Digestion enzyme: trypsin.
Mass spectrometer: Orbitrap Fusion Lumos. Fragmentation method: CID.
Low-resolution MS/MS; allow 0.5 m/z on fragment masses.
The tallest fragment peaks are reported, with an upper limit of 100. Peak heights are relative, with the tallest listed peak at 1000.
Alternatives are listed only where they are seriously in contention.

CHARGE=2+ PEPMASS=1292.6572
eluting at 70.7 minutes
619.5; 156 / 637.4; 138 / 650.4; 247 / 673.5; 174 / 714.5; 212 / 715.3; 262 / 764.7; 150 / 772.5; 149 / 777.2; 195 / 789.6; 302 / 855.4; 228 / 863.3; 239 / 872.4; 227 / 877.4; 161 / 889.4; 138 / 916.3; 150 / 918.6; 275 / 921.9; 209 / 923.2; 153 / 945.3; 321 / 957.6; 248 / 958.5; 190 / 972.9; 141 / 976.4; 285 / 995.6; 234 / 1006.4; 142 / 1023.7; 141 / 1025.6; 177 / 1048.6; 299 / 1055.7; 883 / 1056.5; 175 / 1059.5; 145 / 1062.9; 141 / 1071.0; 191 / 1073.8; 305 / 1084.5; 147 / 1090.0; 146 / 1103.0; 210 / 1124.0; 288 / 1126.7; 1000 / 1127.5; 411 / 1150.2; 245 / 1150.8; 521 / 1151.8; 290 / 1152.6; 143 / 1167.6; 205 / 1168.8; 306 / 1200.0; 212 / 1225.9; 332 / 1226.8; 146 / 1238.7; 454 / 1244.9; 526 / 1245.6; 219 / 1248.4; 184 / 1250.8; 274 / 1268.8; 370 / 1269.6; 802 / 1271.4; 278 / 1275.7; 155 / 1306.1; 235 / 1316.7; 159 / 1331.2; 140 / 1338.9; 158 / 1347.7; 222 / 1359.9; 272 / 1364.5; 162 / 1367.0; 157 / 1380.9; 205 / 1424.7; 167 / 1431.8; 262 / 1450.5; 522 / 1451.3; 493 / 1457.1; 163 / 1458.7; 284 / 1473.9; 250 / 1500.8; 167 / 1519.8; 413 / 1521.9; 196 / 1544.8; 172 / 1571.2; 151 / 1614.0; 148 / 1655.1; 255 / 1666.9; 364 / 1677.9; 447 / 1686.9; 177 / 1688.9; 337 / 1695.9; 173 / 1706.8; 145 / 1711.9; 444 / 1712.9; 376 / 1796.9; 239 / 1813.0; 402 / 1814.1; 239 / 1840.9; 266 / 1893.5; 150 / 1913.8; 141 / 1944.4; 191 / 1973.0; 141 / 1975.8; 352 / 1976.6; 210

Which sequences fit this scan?
DAVPILYTGSNDLVAHEC[+57.0215]ILDLR - 99%

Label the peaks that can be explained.
b7 (772.5), y6 (789.6), y7 (918.6), y8 (1055.7), y8 13C (1056.5), y9 (1126.7), y9 13C (1127.5), y20²⁺ (1150.2), y21²⁺ (1200.0), y10 (1225.9), y10 13C (1226.8), y11 (1338.9), b13 (1359.9), y14 (1655.1), b16 (1666.9), y15 (1711.9), y15 13C (1712.9), y16 (1813.0), y16 13C (1814.1)